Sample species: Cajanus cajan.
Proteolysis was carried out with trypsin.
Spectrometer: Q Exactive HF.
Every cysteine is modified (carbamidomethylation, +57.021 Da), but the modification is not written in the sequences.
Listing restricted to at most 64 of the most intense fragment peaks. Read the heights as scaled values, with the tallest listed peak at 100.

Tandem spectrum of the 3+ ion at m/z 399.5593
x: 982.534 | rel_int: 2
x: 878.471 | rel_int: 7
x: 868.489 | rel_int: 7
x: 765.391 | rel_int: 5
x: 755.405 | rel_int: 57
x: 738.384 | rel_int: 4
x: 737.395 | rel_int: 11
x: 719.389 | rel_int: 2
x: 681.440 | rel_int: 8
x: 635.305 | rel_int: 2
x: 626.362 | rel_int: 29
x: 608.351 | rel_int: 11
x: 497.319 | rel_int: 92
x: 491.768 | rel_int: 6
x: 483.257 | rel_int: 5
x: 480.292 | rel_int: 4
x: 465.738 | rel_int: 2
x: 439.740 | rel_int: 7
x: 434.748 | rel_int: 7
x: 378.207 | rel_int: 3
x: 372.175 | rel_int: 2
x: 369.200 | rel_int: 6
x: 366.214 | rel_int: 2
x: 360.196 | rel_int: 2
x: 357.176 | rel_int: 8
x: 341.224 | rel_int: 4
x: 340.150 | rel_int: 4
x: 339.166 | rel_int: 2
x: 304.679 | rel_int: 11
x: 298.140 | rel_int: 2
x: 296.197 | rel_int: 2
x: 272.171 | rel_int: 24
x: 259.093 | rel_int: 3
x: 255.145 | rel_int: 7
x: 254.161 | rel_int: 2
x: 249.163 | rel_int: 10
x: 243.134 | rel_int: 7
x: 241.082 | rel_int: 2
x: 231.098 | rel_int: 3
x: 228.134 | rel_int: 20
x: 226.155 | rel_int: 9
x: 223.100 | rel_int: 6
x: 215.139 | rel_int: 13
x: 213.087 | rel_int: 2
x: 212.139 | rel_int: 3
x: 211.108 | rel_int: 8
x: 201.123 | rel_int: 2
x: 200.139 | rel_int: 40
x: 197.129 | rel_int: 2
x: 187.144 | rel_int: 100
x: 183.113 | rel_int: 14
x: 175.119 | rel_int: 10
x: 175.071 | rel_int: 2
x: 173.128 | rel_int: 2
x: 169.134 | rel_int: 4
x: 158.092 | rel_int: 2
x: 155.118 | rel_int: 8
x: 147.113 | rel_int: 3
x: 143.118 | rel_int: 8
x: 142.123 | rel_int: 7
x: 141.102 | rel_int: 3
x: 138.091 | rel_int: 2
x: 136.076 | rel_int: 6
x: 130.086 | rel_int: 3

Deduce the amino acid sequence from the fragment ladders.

Since the precursor at m/z 399.5593 has charge 3+, its neutral mass is 1195.656 Da.

For the y series, read from the C-terminus and start from water plus a proton (19.018):
y1 175.119: +156.101 = R
y2 272.171: +97.052 = P
y4 497.319: +225.148 = a gap consistent with K + P
y5 626.362: +129.043 = E
y6 755.405: +129.043 = E
y7 868.489: +113.084 = L/I
y8 982.534: +114.045 = N
The gap from the last y ion to the whole peptide (MH+) is 214.13, which corresponds to a gap consistent with L/I + T

Combined: [214.13 Da]NLEE[225.148 Da]PR. These steps give only the mass of each gap. Leu and Ile weigh the same, so both are written L.

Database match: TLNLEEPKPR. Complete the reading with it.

214.13: TL, 214.132 by calculation
225.148: PK, 225.148 by calculation
Whole peptide: calculated 1195.656 Da, measured 1195.656.

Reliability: 99%
Marked peaks: 158.09 (y1-NH3), 175.12 (y1), 187.14 (a2), 197.13 (b2-H2O), 200.14 (int. LN-CO), 215.14 (b2), 226.16 (int. PK), 228.13 (int. LN), 231.10 (int. EE-CO), 241.08 (int. EE-H2O), 243.13 (int. LE), 249.16 (y4 2+), 254.16 (y2-H2O), 255.15 (y2-NH3), 259.09 (int. EE), 272.17 (y2), 304.68 (y5-H2O 2+), 339.17 (int. NLE-H2O), 357.18 (int. NLE), 369.20 (y6-H2O 2+), 372.18 (int. LEE), 378.21 (y6 2+), 434.75 (y7 2+), 480.29 (y4-NH3), 483.26 (y8-NH3 2+), 491.77 (y8 2+), 497.32 (y4), 608.35 (y5-H2O), 626.36 (y5), 737.40 (y6-H2O), 738.38 (y6-NH3), 755.41 (y6), 868.49 (y7), 982.53 (y8)